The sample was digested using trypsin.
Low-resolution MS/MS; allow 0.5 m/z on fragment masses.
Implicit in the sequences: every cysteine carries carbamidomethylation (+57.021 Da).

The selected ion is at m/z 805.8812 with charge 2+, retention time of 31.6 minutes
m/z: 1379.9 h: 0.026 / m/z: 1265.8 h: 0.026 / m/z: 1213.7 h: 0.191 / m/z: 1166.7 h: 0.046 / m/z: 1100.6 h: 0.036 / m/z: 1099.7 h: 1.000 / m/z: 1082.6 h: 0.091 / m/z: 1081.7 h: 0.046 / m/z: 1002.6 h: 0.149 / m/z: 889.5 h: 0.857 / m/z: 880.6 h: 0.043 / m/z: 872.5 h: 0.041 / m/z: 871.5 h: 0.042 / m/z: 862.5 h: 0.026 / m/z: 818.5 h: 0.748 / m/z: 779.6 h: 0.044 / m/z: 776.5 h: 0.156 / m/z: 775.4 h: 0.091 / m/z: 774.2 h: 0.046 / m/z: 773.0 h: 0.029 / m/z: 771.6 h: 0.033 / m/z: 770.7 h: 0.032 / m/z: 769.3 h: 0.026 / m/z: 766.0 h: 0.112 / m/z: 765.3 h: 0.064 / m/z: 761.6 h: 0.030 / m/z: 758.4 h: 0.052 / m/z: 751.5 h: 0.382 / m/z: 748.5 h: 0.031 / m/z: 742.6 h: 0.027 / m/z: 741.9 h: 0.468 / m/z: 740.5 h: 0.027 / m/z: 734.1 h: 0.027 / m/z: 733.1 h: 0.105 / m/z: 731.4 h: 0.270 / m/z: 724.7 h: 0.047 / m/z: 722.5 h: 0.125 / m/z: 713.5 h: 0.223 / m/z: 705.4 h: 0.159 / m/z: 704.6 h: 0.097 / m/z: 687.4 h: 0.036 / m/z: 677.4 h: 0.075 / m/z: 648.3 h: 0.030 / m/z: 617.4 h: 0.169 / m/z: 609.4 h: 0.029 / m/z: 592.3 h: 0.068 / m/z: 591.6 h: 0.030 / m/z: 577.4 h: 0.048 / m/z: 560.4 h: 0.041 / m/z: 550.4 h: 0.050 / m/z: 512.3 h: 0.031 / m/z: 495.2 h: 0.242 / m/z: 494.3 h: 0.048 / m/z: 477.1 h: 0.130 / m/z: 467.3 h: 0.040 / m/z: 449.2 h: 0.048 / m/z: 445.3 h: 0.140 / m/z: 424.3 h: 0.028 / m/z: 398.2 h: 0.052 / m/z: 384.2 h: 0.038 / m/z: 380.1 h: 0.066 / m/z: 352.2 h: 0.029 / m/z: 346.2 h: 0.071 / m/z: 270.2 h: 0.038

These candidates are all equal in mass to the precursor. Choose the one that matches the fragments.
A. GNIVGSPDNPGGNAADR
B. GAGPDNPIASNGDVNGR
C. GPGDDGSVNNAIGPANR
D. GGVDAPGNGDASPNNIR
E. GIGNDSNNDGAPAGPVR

Option: B; peptide: GAGPDNPIASNGDVNGR.

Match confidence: very strong, 99%
Matched peaks: 346.2 = y3; 445.3 = y4; 560.4 = y5; 617.4 = y6; 731.4 = y7; 818.5 = y8; 889.5 = y9; 1002.6 = y10; 1099.7 = y11; 550.4 = y11++; 1213.7 = y12; 741.9 = y15++; 398.2 = b5; 512.3 = b6; 609.4 = b7; 722.5 = b8; 880.6 = b10; 1166.7 = b13; 1265.8 = b14; 871.5 = y9-H2O; 1081.7 = y11-H2O; 1082.6 = y11-NH3; 704.6 = y14-H2O++; 733.1 = y15-H2O++; 494.3 = b6-H2O; 495.2 = b6-NH3; 592.3 = b7-NH3; 705.4 = b8-NH3; 775.4 = b9-H2O; 776.5 = b9-NH3; 862.5 = b10-H2O; 713.5 = y14++ or y7-H2O; 1100.6 = y11 13C